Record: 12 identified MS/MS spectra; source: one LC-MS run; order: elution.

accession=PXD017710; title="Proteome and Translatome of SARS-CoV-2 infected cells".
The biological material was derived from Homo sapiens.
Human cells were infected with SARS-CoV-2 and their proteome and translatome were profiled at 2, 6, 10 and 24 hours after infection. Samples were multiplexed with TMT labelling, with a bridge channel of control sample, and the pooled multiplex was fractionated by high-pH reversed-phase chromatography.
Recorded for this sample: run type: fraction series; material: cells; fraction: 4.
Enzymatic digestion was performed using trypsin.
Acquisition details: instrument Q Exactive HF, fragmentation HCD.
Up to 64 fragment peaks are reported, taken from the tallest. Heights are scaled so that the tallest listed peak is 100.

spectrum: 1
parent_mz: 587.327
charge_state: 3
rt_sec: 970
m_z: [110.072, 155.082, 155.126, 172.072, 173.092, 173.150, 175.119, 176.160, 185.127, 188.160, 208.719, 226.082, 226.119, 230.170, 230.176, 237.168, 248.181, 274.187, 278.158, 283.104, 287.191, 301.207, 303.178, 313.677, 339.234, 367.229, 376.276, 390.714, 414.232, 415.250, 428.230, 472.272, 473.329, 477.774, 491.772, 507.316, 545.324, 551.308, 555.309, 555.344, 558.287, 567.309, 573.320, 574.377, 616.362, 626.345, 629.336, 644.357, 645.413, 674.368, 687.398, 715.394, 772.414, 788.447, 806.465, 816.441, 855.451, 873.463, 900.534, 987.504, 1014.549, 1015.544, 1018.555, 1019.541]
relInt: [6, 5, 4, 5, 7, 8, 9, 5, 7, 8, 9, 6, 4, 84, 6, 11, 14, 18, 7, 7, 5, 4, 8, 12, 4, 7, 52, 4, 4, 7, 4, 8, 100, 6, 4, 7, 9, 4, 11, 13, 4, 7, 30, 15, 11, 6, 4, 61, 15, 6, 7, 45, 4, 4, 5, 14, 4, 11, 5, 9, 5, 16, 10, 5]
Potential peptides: {"(tmt)-GQGTAATGNQATPK(tmt)": "99%"}
Calculated mass: 1758.9630 Da
Matched intensity: 66%
Cleavages seen: 13 of 13
Protein's organism: Homo sapiens
Fragment ions: 376.276 is y1, 473.329 is y2, 237.168 is y2^2, 574.377 is y3, 645.413 is y4, 287.191 is b1, 415.250 is b2, 472.272 is b3, 573.320 is b4, 644.357 is b5, 715.394 is b6, 816.441 is b7, 873.463 is b8, 987.504 is b9, 555.309 is b4-18, 626.345 is b5-18, 855.451 is b8-18, 545.324 is a4, 616.362 is a5, 687.398 is a6, 788.447 is a7, 155.082 is int. TA-18, 172.072 is int. GN, 173.092 is int. TA, 230.170 is whole tag

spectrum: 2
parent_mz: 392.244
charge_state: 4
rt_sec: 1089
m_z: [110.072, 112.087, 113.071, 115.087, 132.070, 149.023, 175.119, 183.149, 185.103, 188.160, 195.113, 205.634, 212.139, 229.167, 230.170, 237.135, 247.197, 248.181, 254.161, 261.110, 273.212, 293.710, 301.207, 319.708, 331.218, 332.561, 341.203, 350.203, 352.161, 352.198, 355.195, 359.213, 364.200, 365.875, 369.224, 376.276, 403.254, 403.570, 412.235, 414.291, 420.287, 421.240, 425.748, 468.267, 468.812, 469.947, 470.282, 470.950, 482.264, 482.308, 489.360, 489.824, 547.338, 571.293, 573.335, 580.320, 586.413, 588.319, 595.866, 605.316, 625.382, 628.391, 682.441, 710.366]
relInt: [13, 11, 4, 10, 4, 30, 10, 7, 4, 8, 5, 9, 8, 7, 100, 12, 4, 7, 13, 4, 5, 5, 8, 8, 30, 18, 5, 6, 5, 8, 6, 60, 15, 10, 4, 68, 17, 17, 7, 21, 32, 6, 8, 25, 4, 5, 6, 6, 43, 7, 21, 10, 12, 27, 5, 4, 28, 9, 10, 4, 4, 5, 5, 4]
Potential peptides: {"(tmt)-EPDRPRPLK(tmt)": "99%"}
Calculated mass: 1564.9455 Da
Matched intensity: 60%
Cleavages seen: 6 of 8
Protein's organism: Homo sapiens
Fragment ions: 376.276 is y1, 489.360 is y2, 586.413 is y3, 293.710 is y3^2, 420.287 is y5^2, 332.561 is y6^3, 403.254 is y8^3, 359.213 is b1, 571.293 is b3, 364.200 is b4^2, 489.824 is y6-17^2, 547.338 is y7-17^2, 595.866 is y8-17^2, 710.366 is b4-17, 355.195 is b4-18^2, 482.264 is b6-17^2, 331.218 is a1, 254.161 is int. RP, 112.087 is R-17 immonium, 230.170 is whole tag

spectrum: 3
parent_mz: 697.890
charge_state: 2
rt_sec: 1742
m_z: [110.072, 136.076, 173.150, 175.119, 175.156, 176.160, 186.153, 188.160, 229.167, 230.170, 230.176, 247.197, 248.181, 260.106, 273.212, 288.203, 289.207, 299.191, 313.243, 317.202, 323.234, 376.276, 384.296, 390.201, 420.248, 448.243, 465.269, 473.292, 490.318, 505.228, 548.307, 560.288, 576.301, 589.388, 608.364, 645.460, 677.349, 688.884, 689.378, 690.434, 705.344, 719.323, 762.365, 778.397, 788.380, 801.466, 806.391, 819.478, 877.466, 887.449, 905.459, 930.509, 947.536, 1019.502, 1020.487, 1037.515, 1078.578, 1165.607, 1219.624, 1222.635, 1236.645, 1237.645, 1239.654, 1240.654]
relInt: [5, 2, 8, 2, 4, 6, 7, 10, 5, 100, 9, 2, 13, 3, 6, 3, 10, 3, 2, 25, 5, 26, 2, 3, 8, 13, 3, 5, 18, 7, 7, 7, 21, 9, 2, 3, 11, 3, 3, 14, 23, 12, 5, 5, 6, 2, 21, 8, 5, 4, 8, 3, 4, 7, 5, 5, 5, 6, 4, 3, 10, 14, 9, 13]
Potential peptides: {"(tmt)-SMQETVNK(tmt)": "99%"}
Calculated mass: 1393.7641 Da
Matched intensity: 65%
Cleavages seen: 7 of 7
Protein's organism: Homo sapiens
Fragment ions: 376.276 is y1, 490.318 is y2, 589.388 is y3, 690.434 is y4, 819.478 is y5, 947.536 is y6, 1078.578 is y7, 317.202 is b1, 448.243 is b2, 576.301 is b3, 705.344 is b4, 806.391 is b5, 905.459 is b6, 1019.502 is b7, 473.292 is y2-17, 801.466 is y5-18, 930.509 is y6-17, 465.269 is y6-18^2, 788.380 is b5-18, 887.449 is b6-18, 289.207 is a1, 420.248 is a2, 548.307 is a3, 677.349 is a4, 778.397 is a5, 877.466 is a6, 688.884 is precursor-18^2, 689.378 is precursor-17^2, 260.106 is int. MQ, 230.170 is whole tag

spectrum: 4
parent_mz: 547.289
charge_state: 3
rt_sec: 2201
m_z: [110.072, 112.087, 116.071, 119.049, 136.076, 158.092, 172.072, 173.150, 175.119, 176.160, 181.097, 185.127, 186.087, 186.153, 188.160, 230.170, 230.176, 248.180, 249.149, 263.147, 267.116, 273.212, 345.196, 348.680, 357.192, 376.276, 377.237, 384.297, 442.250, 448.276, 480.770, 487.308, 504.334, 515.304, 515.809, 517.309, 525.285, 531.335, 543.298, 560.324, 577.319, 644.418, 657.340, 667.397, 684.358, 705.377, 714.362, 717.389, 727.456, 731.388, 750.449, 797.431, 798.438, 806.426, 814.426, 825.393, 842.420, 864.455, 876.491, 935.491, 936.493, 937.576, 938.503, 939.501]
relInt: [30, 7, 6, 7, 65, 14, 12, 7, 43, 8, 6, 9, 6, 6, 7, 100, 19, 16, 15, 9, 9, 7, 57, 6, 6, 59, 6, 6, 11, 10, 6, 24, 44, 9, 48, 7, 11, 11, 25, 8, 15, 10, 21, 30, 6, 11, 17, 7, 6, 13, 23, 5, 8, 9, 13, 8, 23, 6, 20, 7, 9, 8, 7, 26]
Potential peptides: {"(tmt)-DPTNGQMYQK(tmt)": "99%"}
Calculated mass: 1638.8441 Da
Matched intensity: 49%
Cleavages seen: 9 of 9
Protein's organism: Homo sapiens
Fragment ions: 376.276 is y1, 504.334 is y2, 667.397 is y3, 798.438 is y4, 345.196 is b1, 442.250 is b2, 543.298 is b3, 657.340 is b4, 714.362 is b5, 842.420 is b6, 487.308 is y2-17, 525.285 is b3-18, 825.393 is b6-17, 515.304 is a3, 814.426 is a6, 136.076 is Y immonium, 230.170 is whole tag

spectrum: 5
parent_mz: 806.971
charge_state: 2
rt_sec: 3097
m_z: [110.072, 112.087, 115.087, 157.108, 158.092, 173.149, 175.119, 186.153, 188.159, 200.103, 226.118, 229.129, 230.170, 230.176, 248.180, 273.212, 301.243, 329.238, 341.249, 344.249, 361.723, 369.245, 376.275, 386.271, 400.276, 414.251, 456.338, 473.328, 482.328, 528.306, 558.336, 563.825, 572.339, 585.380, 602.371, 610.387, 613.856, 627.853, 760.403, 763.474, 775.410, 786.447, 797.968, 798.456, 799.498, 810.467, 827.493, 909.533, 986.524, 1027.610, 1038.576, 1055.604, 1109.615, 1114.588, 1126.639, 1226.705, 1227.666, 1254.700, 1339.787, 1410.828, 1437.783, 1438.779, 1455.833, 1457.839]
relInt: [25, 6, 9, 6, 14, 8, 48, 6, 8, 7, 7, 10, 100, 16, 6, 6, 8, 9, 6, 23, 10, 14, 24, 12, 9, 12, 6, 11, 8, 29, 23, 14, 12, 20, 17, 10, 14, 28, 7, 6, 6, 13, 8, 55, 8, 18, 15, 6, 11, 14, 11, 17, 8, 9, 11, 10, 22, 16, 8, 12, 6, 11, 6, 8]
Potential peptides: {"(tmt)-RIQAEVEAQLAR": "99%"}
Calculated mass: 1611.9259 Da
Matched intensity: 61%
Cleavages seen: 8 of 11
Protein's organism: Homo sapiens
Fragment ions: 175.119 is y1, 558.336 is y5, 786.447 is y7, 986.524 is y9, 1114.588 is y10, 1227.666 is y11, 386.271 is b1, 827.493 is b5, 1055.604 is b7, 528.306 is b7^2, 1126.639 is b8, 563.825 is b8^2, 1254.700 is b9, 627.853 is b9^2, 157.108 is y1-18, 158.092 is y1-17, 229.129 is y2-17, 482.328 is b2-17, 610.387 is b3-17, 810.467 is b5-17, 909.533 is b6-17, 1038.576 is b7-17, 1109.615 is b8-17, 799.498 is a5, 1027.610 is a7, 1226.705 is a9, 797.968 is precursor-18^2, 798.456 is precursor-17^2, 200.103 is int. QA, 112.087 is R-17 immonium, 230.170 is whole tag

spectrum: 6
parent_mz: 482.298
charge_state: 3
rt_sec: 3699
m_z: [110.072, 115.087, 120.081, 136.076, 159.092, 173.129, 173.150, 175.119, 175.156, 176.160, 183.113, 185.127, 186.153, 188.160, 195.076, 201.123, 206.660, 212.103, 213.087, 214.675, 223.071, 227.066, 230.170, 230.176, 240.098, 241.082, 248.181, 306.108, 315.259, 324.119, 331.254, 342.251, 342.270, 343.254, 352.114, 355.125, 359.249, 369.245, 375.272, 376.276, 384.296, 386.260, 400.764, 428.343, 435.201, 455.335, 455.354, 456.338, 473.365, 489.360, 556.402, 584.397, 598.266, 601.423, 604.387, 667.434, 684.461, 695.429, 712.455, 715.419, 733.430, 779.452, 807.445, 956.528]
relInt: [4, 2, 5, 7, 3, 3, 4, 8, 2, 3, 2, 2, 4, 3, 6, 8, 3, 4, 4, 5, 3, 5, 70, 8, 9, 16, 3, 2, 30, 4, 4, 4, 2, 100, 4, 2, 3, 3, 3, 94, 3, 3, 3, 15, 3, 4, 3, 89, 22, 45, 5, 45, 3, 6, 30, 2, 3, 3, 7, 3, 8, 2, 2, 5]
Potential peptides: {"(tmt)-LIQQEDIK(tmt)": "99%"}
Calculated mass: 1443.8703 Da
Matched intensity: 72%
Cleavages seen: 7 of 7
Protein's organism: Homo sapiens
Fragment ions: 376.276 is y1, 489.360 is y2, 604.387 is y3, 733.430 is y4, 343.254 is b1, 456.338 is b2, 584.397 is b3, 712.455 is b4, 956.528 is b6, 359.249 is y1-17, 715.419 is y4-18, 695.429 is b4-17, 315.259 is a1, 428.343 is a2, 556.402 is a3, 684.461 is a4, 230.170 is whole tag

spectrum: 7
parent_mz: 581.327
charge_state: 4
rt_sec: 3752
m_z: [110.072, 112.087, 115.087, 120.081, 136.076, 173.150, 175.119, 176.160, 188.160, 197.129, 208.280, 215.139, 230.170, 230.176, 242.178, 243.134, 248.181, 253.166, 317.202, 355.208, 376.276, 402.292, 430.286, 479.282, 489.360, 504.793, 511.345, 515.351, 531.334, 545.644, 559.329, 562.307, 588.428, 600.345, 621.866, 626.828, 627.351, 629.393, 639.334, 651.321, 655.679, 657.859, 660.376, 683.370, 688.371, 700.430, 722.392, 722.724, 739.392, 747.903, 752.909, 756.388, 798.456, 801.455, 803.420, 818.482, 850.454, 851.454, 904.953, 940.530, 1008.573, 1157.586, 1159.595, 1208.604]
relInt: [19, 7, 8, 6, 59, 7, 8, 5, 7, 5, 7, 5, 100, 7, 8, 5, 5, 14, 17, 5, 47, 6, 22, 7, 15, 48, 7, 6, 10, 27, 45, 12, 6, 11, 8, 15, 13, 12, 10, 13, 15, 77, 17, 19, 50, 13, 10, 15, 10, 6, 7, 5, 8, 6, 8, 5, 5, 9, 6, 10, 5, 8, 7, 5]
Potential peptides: {"(tmt)-SLEELRLEDYQANRK(tmt)": "99%"}
Calculated mass: 2321.2745 Da
Matched intensity: 71%
Cleavages seen: 12 of 14
Protein's organism: Homo sapiens
Fragment ions: 376.276 is y1, 1008.573 is y6, 504.793 is y6^2, 562.307 is y7^2, 626.828 is y8^2, 683.370 is y9^2, 545.644 is y11^3, 317.202 is b1, 430.286 is b2, 559.329 is b3, 688.371 is b4, 801.455 is b5, 479.282 is b6^2, 600.345 is b8^2, 657.859 is b9^2, 739.392 is b10^2, 803.420 is b11^2, 515.351 is y2-17, 629.393 is y3-17, 700.430 is y4-17, 752.909 is y10-17^2, 940.530 is b6-17, 402.292 is a2, 531.334 is a3, 660.376 is a4, 215.139 is int. LE-28, 243.134 is int. LE, 112.087 is R-17 immonium, 136.076 is Y immonium, 230.170 is whole tag

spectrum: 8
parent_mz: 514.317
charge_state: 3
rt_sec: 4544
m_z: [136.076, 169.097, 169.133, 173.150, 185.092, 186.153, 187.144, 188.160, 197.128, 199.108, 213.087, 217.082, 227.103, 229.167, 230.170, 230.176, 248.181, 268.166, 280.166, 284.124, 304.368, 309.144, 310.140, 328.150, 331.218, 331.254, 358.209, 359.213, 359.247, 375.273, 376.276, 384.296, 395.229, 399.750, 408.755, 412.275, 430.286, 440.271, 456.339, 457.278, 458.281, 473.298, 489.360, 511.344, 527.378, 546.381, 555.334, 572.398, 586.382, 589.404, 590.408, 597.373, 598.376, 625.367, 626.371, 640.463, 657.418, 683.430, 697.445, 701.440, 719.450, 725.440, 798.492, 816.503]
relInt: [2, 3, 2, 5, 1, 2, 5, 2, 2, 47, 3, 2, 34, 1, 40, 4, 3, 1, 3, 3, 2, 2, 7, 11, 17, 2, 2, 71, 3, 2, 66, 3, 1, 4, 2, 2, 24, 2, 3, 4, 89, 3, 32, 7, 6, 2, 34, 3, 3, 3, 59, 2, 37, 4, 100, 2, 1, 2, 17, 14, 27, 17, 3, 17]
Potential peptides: {"(tmt)-EVPAVPETLK(tmt)": "99%"}
Calculated mass: 1539.9278 Da
Matched intensity: 89%
Cleavages seen: 9 of 9
Protein's organism: Homo sapiens
Fragment ions: 376.276 is y1, 489.360 is y2, 590.408 is y3, 719.450 is y4, 816.503 is y5, 408.755 is y5^2, 359.213 is b1, 458.281 is b2, 555.334 is b3, 626.371 is b4, 725.440 is b5, 359.247 is y1-17, 572.398 is y3-18, 701.440 is y4-18, 798.492 is y5-18, 399.750 is y5-18^2, 440.271 is b2-18, 331.218 is a1, 430.286 is a2, 598.376 is a4, 697.445 is a5, 169.097 is int. PA, 169.133 is int. VP-28, 197.128 is int. VP, 199.108 is int. PE-28, 227.103 is int. PE, 268.166 is int. VPA, 310.140 is int. PET-18, 328.150 is int. PET, 230.170 is whole tag

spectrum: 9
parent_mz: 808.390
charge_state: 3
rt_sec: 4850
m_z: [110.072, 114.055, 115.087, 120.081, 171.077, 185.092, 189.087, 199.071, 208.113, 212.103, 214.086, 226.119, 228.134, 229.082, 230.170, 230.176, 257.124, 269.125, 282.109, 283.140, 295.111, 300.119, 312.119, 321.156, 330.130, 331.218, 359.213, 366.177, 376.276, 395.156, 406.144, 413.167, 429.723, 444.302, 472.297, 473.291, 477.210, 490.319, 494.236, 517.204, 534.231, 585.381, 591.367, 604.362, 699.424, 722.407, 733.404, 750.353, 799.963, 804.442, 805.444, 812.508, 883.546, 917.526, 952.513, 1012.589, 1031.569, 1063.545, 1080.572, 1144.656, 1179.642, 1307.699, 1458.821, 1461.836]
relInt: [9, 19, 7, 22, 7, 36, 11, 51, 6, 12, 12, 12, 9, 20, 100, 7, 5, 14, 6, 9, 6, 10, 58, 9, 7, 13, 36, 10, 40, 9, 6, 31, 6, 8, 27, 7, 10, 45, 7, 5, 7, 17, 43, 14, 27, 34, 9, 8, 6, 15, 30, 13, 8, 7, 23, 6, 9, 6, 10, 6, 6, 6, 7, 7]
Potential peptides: {"(ac)-ADTTPNGPQGAGAVQFM(ox)MTNK(tmt)": "90%"}
Calculated mass: 2422.1460 Da
Matched intensity: 53%
Cleavages seen: 7 of 20
Protein's organism: Homo sapiens
Fragment ions: 376.276 is y1, 490.319 is y2, 591.367 is y3, 722.407 is y4, 114.055 is b1, 229.082 is b2, 330.130 is b3, 473.291 is y2-17, 805.444 is y5-64, 952.513 is y6-64, 1080.572 is y7-64, 1179.642 is y8-64, 1307.699 is y10-64, 312.119 is b3-18, 413.167 is b4-18, 228.134 is int. GAV, 257.124 is int. QGA, 269.125 is int. PNG, 283.140 is int. GPQ, 366.177 is int. PNGP, 494.236 is int. PNGPQ, 120.081 is F immonium, 230.170 is whole tag
Probably co-isolated: (tmt)-ELLNLAENNK(tmt) (2+, m/z 808.48): 472.297 is b2, 585.381 is b3, 604.362 is y3, 699.424 is b4, 733.404 is y4, 804.442 is y5, 812.508 is b5, 883.546 is b6, 917.526 is y6, 1012.589 is b7, 1031.569 is y7, 1144.656 is y8

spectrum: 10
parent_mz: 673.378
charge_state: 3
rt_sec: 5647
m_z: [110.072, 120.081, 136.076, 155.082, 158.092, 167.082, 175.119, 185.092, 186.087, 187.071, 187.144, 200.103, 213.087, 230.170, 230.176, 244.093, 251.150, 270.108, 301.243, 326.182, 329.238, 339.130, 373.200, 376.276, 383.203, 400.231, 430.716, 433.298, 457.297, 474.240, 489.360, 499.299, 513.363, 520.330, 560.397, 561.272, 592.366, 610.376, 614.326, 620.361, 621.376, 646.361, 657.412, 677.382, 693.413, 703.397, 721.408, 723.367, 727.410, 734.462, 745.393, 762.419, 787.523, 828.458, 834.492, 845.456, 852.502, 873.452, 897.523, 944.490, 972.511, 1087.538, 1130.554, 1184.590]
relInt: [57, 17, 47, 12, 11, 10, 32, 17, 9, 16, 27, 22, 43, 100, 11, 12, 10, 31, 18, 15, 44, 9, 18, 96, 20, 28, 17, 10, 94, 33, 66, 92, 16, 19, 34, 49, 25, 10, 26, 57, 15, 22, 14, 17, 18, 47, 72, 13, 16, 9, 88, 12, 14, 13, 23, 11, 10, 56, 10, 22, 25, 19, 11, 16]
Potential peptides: {"(tmt)-EDSLAQAGETINALK(tmt)": "99%"}
Calculated mass: 2017.1097 Da
Matched intensity: 32%
Cleavages seen: 10 of 14
Protein's organism: Homo sapiens
Fragment ions: 376.276 is y1, 489.360 is y2, 560.397 is y3, 787.523 is y5, 474.240 is b2, 561.272 is b3, 745.393 is b5, 873.452 is b6, 944.490 is b7, 1130.554 is b9, 657.412 is y4-17, 845.456 is a6, 230.170 is whole tag
Probably co-isolated: (tmt)-VQYTLPDGSTLDVGPAR (3+, m/z 673.36): 175.119 is y1, 400.231 is y4, 457.297 is b2, 499.299 is y5, 614.326 is y6, 620.361 is b3, 721.408 is b4, 727.410 is y7, 828.458 is y8, 834.492 is b5, 972.511 is y10, 1087.538 is y11, 1184.590 is y12

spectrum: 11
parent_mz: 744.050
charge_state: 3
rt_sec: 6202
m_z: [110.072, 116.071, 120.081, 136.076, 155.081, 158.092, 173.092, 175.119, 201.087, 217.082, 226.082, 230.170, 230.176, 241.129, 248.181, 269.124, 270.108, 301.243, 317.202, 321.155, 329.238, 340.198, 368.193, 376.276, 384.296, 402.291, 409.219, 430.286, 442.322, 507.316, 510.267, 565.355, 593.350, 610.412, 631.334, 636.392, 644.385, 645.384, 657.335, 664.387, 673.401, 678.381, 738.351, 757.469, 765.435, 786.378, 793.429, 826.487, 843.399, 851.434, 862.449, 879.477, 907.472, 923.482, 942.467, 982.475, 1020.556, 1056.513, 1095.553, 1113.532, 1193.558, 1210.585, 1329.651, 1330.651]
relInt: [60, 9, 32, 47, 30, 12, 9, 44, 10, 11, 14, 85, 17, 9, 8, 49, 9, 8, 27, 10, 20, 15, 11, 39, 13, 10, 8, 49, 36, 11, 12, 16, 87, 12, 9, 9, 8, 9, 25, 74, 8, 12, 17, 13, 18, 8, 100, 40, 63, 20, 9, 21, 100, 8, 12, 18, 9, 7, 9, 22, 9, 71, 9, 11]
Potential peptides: {"(tmt)-SLYAENLPGNVGEFTAYR": "99%"}
Calculated mass: 2229.1269 Da
Matched intensity: 69%
Cleavages seen: 16 of 17
Protein's organism: Homo sapiens
Fragment ions: 175.119 is y1, 409.219 is y3, 510.267 is y4, 657.335 is y5, 786.378 is y6, 843.399 is y7, 942.467 is y8, 1056.513 is y9, 1113.532 is y10, 1210.585 is y11, 317.202 is b1, 430.286 is b2, 593.350 is b3, 664.387 is b4, 793.429 is b5, 907.472 is b6, 1020.556 is b7, 158.092 is y1-17, 321.155 is y2-17, 1193.558 is y11-17, 402.291 is a2, 565.355 is a3, 636.392 is a4, 765.435 is a5, 879.477 is a6, 155.081 is int. PG, 173.092 is int. TA, 201.087 is int. AE, 269.124 is int. PGN, 368.193 is int. PGNV, 120.081 is F immonium, 136.076 is Y immonium, 230.170 is whole tag

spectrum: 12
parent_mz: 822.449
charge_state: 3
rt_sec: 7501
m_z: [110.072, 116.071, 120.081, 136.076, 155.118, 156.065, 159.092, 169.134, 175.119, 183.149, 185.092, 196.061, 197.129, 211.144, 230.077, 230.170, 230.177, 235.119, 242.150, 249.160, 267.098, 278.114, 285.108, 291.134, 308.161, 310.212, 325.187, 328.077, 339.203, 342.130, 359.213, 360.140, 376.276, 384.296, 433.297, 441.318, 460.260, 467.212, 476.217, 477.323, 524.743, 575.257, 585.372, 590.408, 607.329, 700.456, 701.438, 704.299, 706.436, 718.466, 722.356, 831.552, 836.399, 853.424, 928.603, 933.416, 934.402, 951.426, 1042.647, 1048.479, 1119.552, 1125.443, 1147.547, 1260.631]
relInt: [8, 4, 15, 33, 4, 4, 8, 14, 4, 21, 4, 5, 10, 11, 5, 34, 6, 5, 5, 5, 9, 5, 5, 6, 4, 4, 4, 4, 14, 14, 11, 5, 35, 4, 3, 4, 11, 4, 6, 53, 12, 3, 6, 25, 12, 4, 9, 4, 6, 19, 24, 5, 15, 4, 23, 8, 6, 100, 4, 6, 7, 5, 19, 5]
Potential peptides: {"(tmt)-ETFDNDPVLYNPLQITK(tmt)": "99%"}
Calculated mass: 2464.3255 Da
Matched intensity: 78%
Cleavages seen: 16 of 16
Protein's organism: Homo sapiens
Fragment ions: 376.276 is y1, 477.323 is y2, 590.408 is y3, 718.466 is y4, 831.552 is y5, 928.603 is y6, 1042.647 is y7, 359.213 is b1, 460.260 is b2, 607.329 is b3, 722.356 is b4, 836.399 is b5, 951.426 is b6, 1048.479 is b7, 1147.547 is b8, 1260.631 is b9, 700.456 is y4-18, 701.438 is y4-17, 933.416 is b6-18, 934.402 is b6-17, 1119.552 is a8, 169.134 is int. PV-28, 183.149 is int. PL-28, 197.129 is int. PV, 211.144 is int. PL, 230.077 is int. DN, 242.150 is int. LQ, 278.114 is int. YN, 310.212 is int. PVL, 325.187 is int. NPL, 339.203 is int. PLQ, 120.081 is F immonium, 136.076 is Y immonium, 230.170 is whole tag